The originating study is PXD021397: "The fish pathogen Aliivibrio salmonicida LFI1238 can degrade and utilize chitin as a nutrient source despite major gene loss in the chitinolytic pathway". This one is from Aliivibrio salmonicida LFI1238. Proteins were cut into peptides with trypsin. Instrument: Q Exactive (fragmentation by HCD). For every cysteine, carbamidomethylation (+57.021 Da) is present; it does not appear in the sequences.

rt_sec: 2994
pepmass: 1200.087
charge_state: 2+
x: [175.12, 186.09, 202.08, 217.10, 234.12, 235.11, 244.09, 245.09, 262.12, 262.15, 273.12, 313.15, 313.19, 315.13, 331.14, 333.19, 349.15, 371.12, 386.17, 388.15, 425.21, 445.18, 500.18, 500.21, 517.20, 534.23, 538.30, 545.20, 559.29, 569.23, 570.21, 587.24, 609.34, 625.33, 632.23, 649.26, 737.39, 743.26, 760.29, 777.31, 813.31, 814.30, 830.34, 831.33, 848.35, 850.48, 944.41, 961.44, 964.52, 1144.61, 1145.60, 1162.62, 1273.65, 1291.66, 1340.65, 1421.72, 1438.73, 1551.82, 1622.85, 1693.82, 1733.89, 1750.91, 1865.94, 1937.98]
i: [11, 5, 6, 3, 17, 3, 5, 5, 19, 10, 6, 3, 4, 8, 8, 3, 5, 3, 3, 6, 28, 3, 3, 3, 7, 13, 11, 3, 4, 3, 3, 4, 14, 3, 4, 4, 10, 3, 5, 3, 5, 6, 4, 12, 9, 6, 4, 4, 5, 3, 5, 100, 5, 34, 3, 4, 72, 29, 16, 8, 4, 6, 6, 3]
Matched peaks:
175.12 y(1)
186.09 internal NA
202.08 internal SN
217.10 internal FS-18
234.12 a(2)
235.11 internal FS
244.09 internal DQ
245.09 b(2)-17
262.12 b(2)
262.15 y(2)
273.12 internal SNA
313.15 internal PTN
313.19 internal QAI
315.13 internal ADQ
331.14 b(3)-18
349.15 b(3)
386.17 internal ADQA
388.15 internal SNAD
425.21 y(3)
445.18 b(4)-18
517.20 b(5)-17
534.23 b(5)
538.30 y(4)
609.34 y(5)
625.33 internal PTNLQA
632.23 b(6)-17
649.26 b(6)
737.39 y(6)
760.29 b(7)-17
777.31 b(7)
830.34 b(8)-18
831.33 b(8)-17
848.35 b(8)
850.48 y(7)
944.41 b(9)-17
961.44 b(9)
964.52 y(8)
1144.61 y(10)-18
1145.60 y(10)-17
1162.62 y(10)
1273.65 y(11)-18
1291.66 y(11)
1421.72 y(12)-17
1438.73 y(12)
1551.82 y(13)
1622.85 y(14)
1733.89 y(15)-17
1750.91 y(15)
1865.94 y(16)
Suggested sequence: NFSNADQAIFEPTNLQAIYSR
Confidence: confident, 99%
Next best: none
Elemental formula: C106H159N29O35 | Monoisotopic mass: 2398.1553 Da | Intensity explained: 91% | Bond coverage: 17 of 20 | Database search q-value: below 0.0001 | Neutral mass: 2398.159 Da | Order not fixed by the main ion series: N1-F2, N4-A5, P12-T13